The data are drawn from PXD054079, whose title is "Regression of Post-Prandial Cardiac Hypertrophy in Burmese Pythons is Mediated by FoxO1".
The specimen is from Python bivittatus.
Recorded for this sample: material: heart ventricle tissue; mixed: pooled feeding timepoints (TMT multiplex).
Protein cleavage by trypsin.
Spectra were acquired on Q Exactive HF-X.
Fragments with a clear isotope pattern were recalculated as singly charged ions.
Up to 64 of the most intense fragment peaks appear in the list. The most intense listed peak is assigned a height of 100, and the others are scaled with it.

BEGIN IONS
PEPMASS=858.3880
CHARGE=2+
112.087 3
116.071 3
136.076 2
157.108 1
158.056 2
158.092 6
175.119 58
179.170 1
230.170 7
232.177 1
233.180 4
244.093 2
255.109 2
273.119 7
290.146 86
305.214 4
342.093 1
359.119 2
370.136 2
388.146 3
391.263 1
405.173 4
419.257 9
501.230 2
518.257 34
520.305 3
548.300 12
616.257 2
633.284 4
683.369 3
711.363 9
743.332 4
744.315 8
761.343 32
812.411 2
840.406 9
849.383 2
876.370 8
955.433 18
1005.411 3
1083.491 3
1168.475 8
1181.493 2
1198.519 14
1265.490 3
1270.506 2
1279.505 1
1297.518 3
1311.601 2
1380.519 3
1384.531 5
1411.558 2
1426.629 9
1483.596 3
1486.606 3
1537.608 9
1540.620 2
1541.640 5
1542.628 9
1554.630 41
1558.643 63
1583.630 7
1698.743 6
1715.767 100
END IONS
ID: [TMTpro]-NEYEDQDLDDR
P(correct): 0.99
Modifications: a TMTpro tag on the N-terminus; Elemental formula: C64[13C]7H107N17[15N]2O30; Theoretical neutral mass: 1714.7607 Da; Protein match: Protein phosphatase 1 regulatory subunit (PPP1R12B, A0A9F5N2M2); Protein's organism: Python bivittatus; Neutral mass: 1714.761 Da
Explained peaks:
| m/z | ion |
|---|---|
| 175.119 | y1 |
| 290.146 | y2 |
| 405.173 | y3 |
| 518.257 | y4 |
| 633.284 | y5 |
| 761.343 | y6 |
| 876.370 | y7 |
| 1005.411 | y8 |
| 1168.475 | y9 |
| 1297.518 | y10 |
| 419.257 | b1 |
| 548.300 | b2 |
| 711.363 | b3 |
| 840.406 | b4 |
| 955.433 | b5 |
| 1083.491 | b6 |
| 1198.519 | b7 |
| 1311.601 | b8 |
| 1426.629 | b9 |
| 157.108 | y1-H2O |
| 158.092 | y1-NH3 |
| 273.119 | y2-NH3 |
| 388.146 | y3-NH3 |
| 501.230 | y4-NH3 |
| 616.257 | y5-NH3 |
| 743.332 | y6-H2O |
| 744.315 | y6-NH3 |
| 1279.505 | y10-H2O |
| 1181.493 | b7-NH3 |
| 391.263 | a1 |
| 520.305 | a2 |
| 683.369 | a3 |
| 812.411 | a4 |
| 849.383 | p-H2O 2+ |
| 1715.767 | p |
| 244.093 | DQ internal |
| 359.119 | DQD internal |
| 112.087 | Imm-R-NH3 |
| 136.076 | Imm-Y |
| 305.214 | tag ion |